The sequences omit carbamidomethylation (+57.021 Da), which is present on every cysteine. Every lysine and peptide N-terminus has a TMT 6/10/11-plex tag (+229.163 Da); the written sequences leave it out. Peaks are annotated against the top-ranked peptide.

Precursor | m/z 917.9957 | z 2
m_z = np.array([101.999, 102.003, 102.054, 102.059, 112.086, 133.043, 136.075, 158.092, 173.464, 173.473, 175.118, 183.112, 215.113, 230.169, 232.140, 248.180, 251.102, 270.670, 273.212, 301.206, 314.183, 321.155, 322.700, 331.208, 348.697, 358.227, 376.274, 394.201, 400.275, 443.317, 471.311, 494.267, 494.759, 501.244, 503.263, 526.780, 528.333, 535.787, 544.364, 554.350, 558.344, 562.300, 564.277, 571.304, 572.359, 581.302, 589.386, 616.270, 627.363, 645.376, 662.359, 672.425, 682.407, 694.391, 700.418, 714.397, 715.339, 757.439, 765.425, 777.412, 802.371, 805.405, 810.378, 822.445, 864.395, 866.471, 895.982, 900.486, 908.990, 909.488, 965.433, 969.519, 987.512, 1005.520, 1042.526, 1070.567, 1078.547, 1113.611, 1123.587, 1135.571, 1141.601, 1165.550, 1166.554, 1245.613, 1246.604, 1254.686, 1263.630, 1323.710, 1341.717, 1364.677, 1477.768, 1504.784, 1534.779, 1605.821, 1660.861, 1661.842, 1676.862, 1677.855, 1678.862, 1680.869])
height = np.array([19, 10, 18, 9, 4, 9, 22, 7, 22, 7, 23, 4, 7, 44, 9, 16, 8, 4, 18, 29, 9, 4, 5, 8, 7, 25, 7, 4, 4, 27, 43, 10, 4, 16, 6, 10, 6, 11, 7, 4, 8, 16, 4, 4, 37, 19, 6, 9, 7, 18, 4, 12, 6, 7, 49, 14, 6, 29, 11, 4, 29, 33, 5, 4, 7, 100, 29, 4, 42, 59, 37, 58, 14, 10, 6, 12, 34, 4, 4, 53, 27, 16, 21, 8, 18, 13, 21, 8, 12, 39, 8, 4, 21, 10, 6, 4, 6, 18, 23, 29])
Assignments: y1 +R at 175.118, y2 +G at 232.140, y3 +V at 331.208, y4 +Y at 494.267, y5 +S at 581.302, y6 +I at 694.391, y7 +A at 765.425, y8 +T at 866.471, y10 +PD at 1078.547, y11 +G at 1135.571, y12 +Q at 1263.630, y13 +T at 1364.677, y14 +L at 1477.768, y15 +G at 1534.779, b1 +A at 301.206, b2 +G at 358.227, b3 +L at 471.311, b4 +T at 572.359, b5 +Q at 700.418, b6 +G at 757.439, b8 +PD at 969.519, b9 +T at 1070.567, b10 +A at 1141.601, b11 +I at 1254.686, b12 +S at 1341.717, b13 +Y at 1504.784, b15 +VG at 1660.861, y1-NH3 at 158.092, y2-NH3 at 215.113, y3-NH3 at 314.183, y5-NH3 at 564.277, y12-H2O at 1245.613, y12-NH3 at 1246.604, b4-H2O at 554.350, b5-H2O at 682.407, b10-H2O at 1123.587, b12-H2O at 1323.710, a1 at 273.212, a3 at 443.317, a4 at 544.364, a5 at 672.425, a10 at 1113.611, parent-H2O++ at 908.990, parent-NH3++ at 909.488, internal SY at 251.102, imm. R-NH3 at 112.086, imm. Y at 136.075, tag ion at 230.169
Proposed peptide: AGLTQGPDTAISYVGR [0.99]
Explained intensity: 63%; Backbone bonds with an ion: 14 of 15; Protein: Translocase of outer membrane 40 kDa subunit (CTHT_0028620, G0S7S2); Position in protein: 200-215; Stretches of unproven order: P7-D8

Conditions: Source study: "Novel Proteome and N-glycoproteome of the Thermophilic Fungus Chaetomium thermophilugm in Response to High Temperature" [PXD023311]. The sample originates from Thermochaetoides thermophila. Mycelium ground in liquid nitrogen, phenol extraction, trypsin digestion, TMT-10plex labelling, high-pH reversed-phase fractionation; HILIC glycopeptide enrichment with PNGase F deglycosylation; nanoLC-MS/MS data-dependent acquisition on Orbitrap. The protease here was trypsin. Acquisition details: instrument Q Exactive Plus, fragmentation HCD.